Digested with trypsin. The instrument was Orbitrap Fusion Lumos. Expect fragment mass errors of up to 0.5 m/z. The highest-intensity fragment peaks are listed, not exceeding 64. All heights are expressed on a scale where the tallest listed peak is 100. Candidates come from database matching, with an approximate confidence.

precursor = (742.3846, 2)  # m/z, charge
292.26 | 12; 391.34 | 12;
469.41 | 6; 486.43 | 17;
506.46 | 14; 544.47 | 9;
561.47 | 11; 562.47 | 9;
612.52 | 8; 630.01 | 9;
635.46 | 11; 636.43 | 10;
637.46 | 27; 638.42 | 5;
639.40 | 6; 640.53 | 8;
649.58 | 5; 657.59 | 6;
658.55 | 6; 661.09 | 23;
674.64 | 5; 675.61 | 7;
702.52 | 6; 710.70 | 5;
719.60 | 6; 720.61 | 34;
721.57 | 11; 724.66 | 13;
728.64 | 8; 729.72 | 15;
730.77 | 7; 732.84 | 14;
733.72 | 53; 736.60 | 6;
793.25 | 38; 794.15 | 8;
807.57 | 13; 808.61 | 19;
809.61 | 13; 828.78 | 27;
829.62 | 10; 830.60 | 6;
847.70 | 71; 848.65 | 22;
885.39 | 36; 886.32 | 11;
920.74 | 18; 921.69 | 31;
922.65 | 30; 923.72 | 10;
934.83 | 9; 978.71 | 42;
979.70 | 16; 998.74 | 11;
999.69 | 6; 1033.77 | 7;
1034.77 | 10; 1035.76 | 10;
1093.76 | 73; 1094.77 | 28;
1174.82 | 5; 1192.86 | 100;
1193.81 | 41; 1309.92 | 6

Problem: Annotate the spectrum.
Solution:
ion	m/z
b2	292.26
b3	391.34
y4-NH3	469.41
y4	486.43
b4	506.46
b5	637.46
b5 isotope	638.42
y5	649.58
y11(2+)	661.09
b6-H2O	720.61
b6-H2O isotope	721.57
y6-H2O	728.64
parent-H2O(2+)	733.72
a7	807.57
y7	847.70
y7 isotope	848.65
y8	978.71
y8 isotope	979.70
b8	998.74
b8 isotope	999.69
y9	1093.76
y9 isotope	1094.77
y10-H2O	1174.82
y10	1192.86
y10 isotope	1193.81
b11	1309.92

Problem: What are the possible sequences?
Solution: YKVDMTPYPTLR
Confidence: 0.99

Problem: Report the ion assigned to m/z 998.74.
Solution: What appears at m/z 998.74 is b8, namely the first 8 residues (YKVDMTPY), charge 1+.

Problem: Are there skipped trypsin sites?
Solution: After K2; 1 in total.

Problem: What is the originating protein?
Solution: Glutathione transferase (SELMODRAFT_272014, D8SZ31), residues 174 to 185 (not unique: other genes encoding it, 3).